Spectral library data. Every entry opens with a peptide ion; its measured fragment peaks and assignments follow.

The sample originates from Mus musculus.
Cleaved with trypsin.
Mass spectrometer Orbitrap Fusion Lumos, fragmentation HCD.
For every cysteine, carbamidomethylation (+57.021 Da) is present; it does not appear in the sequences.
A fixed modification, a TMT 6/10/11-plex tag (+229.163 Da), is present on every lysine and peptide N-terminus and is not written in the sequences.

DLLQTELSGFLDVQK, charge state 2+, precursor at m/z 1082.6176
345.197[100] [b(1)]
458.281[92] [b(2)]
230.170[88] [intact tag]
929.513[88] [b(6)]
603.403[88] [y(3)]
571.365[84] [b(3)]
699.423[77] [b(4)]
376.276[60] [y(1)]
178.203[56]
1122.634[50] [y(8)]
504.334[50] [y(2)]
1561.828[42] [b(12)]
718.429[42] [y(4)]
1465.808[41] [y(11)]
1042.597[40] [b(7)]
1035.603[39] [y(7)]
430.286[38] [a(2)]
1235.718[36] [y(9)]
800.471[33] [b(5)]
831.512[26] [y(5)]
1129.630[23] [b(8)]
1333.716[22] [b(10)]
911.502[21] [b(6)-H2O]
543.370[21] [a(3)]
1364.760[20] [y(10)]
1186.650[19] [b(9)]
1593.864[19] [y(12)]
978.581[17] [y(6)]
901.518[16] [y(14)-H2O^2+]
671.428[16] [a(4)]
273.212[13]
1305.722[11] [a(10)]
1073.612[11] [precursor-H2O^2+]
487.308[10] [y(2)-NH3]
1576.843[10] [y(12)-NH3]
1660.897[10] [b(13)]
1706.947[10] [y(13)]
782.460[9] [b(5)-H2O]
588.391[9]
1168.641[9] [b(9)-H2O]
1446.804[9] [b(11)]
1014.602[8] [a(7)]
1111.618[8] [b(8)-H2O]
772.476[8] [a(5)]
120.081[8] [immonium F]
1543.823[7] [b(12)-H2O]
885.488[6]
188.160[6]
1575.858[6] [y(12)-H2O]
173.149[6]
756.444[6]
1346.750[5] [y(10)-H2O]
1788.953[5] [b(14)]
1989.074[5]
186.153[5]
813.463[5]
486.323[5] [y(2)-H2O]
1820.033[5] [y(14)]
1135.544[4]
456.254[4]
699.470[4]
248.180[4]
503.331[4]
457.298[4]
Estimated confidence: high

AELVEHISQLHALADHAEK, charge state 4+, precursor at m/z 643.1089
771.445[100] [b(5)]
576.356[47] [y(3)]
454.756[44] [b(6)^2+]
505.319[39] [y(2)]
543.334[35] [b(3)]
376.276[31] [y(1)]
713.415[26] [y(4)]
229.155[23]
230.170[22] [intact tag]
899.479[21] [y(6)]
178.205[21]
775.422[18] [y(12)^2+ isotope]
430.250[17] [b(2)]
1012.563[17] [y(7)]
610.834[16] [y(9)^2+]
1083.599[16] [y(8)]
705.453[15]
704.451[15]
908.503[15] [b(6)]
774.921[15] [y(12)^2+]
929.508[14]
591.367[14]
828.441[14] [y(5)]
201.123[12] [int IS]
972.575[12]
619.345[11] [b(9)^2+ isotope]
618.844[11] [b(9)^2+]
173.128[10] [int IS-CO]
675.385[10] [b(10)^2+]
650.362[10]
610.339[9] [b(9)-H2O^2+ isotope]
609.839[9] [b(9)-H2O^2+]
508.252[9]
357.211[8] [y(4)^2+]
554.814[8] [b(8)^2+]
209.103[8] [int HA]
711.406[8]
537.279[8]
314.208[8]
251.150[8] [int HI]
743.451[7] [a(5)]
1085.660[7]
511.298[7] [b(7)^2+]
178.198[7]
353.219[7]
490.319[7]
267.109[7] [int EH]
216.098[7] [int SQ]
466.241[7] [int HISQ]
487.282[7]
415.255[6]
779.433[6] [b(12)^2+]
322.188[6] [int LHA]
831.964[6] [y(13)^2+ isotope]
563.327[6]
473.329[6]
743.915[6] [b(11)^2+]
615.343[6]
730.419[5]
223.155[5] [int HI-CO]
831.463[5] [y(13)^2+]
450.242[5] [y(6)^2+]
564.338[5]
215.139[5]
Estimated confidence: high